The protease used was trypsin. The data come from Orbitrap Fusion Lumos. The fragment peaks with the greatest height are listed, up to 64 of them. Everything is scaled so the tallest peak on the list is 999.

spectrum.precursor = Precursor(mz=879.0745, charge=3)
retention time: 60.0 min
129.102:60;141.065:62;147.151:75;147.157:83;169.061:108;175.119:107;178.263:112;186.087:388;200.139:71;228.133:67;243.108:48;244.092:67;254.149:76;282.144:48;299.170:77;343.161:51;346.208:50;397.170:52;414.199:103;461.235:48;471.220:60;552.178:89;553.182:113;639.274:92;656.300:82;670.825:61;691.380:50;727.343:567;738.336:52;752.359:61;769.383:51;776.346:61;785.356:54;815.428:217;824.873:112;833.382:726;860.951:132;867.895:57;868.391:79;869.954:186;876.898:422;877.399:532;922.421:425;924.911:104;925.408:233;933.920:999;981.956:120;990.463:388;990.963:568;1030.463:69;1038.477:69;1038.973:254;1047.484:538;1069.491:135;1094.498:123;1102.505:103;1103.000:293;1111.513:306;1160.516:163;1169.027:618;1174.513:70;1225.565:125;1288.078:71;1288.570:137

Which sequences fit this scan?
ANLDQNLNSPDNNRFPSSTSSSNR
Reliability: near certain, 99%

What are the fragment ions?
169.061 -> b2-NH3 | 175.119 -> y1 | 186.087 -> b2 | 200.139 -> internal NL-CO | 228.133 -> internal NL | 243.108 -> internal QN | 244.092 -> internal DQ | 282.144 -> b3-NH3 | 299.170 -> b3 | 343.161 -> internal NLD | 397.170 -> b4-NH3 | 414.199 -> b4 | 471.220 -> internal NLDQ | 639.274 -> b6-NH3 | 656.300 -> b6 | 727.343 -> y13^2+ | 738.336 -> y7 | 752.359 -> b7-NH3 | 769.383 -> b7 | 776.346 -> y14-NH3^2+ | 824.873 -> y15-NH3^2+ | 833.382 -> y15^2+ | 867.895 -> y16-H2O^2+ | 868.391 -> y16-NH3^2+ | 876.898 -> y16^2+ | 877.399 -> y16^2+ 13C | 922.421 -> y9 | 924.911 -> y17-H2O^2+ | 925.408 -> y17-NH3^2+ | 933.920 -> y17^2+ | 981.956 -> y18-NH3^2+ | 990.463 -> y18^2+ | 990.963 -> y18^2+ 13C | 1038.477 -> y19-H2O^2+ | 1038.973 -> y19-NH3^2+ | 1047.484 -> y19^2+ | 1069.491 -> y10 | 1102.505 -> y20-H2O^2+ | 1103.000 -> y20-NH3^2+ | 1111.513 -> y20^2+ | 1160.516 -> y21-NH3^2+ | 1169.027 -> y21^2+ | 1225.565 -> y22^2+

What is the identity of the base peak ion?
Peak m/z 933.920 -> y17^2+: the last 17 residues (NSPDNNRFPSSTSSSNR), charge 2+.

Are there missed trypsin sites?
1 missed: after R14.

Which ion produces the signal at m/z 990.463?
The signal at m/z 990.463 is annotated y18^2+: the last 18 residues (LNSPDNNRFPSSTSSSNR), charge 2+.